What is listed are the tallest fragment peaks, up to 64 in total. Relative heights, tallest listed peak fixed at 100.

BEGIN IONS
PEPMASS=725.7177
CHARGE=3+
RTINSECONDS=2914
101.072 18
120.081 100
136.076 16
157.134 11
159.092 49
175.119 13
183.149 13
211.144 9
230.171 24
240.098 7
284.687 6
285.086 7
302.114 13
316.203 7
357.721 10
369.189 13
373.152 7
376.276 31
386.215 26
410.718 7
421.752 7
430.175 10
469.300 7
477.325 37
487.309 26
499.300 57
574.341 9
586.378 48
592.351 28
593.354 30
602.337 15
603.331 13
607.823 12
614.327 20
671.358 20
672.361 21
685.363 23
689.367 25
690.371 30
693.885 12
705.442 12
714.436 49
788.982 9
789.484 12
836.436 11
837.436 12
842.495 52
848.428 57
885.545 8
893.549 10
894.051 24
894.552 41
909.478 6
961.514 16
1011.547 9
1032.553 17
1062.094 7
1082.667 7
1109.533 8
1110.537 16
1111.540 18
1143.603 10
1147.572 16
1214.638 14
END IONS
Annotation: 101.07: imm Q, 136.08: imm Y, 159.09: imm W, 175.12: y1, 183.15: LP-CO internal, 211.14: LP internal, 230.17: cleaved tag, 302.11: WD internal, 369.19: y3-NH3, 373.15: WDA internal, 386.22: y3, 430.18: QWD internal, 469.30: b3-H2O, 487.31: b3, 499.30: y4, 586.38: b4, 614.33: y5, 685.36: y6, 714.44: b5, 842.50: b6, 848.43: y7, 961.51: y8, 1011.55: b7-NH3, 1032.55: y9, 1143.60: b8, 1147.57: y10, 1214.64: b9
Putative peptide: [TMT6plex]-GLSVQQWDAIYADLPNR (0.99)
PTMs: a TMT 6/10/11-plex tag on the N-terminus | Formula: C95[13C]4H152N25[15N]O29 | Precursor error: -0.5 ppm | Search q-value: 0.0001 | From protein: Phosphoacetylglucosamine mutase (Pgm3, A6I1U8) | Position in protein: 434-450 | Protein's organism: Rattus norvegicus | Observed mass: 2174.131 Da | Order not fixed by the main ion series: G1-S3, P15-N16
Further peaks fit a co-eluting peptide: [TMT6plex]-AATESFASDPILYRPVAVALDTK[TMT6plex] (4+), giving 376.28: y1, 477.33: y2, 592.35: y3, 602.34: b4, 689.37: b5, 836.44: b6, 1109.53: b9

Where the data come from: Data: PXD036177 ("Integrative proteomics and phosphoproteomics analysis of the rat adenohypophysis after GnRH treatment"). Taxon: Rattus norvegicus. Protein cleavage by trypsin. Instrument: Q Exactive HF; fragmentation: HCD.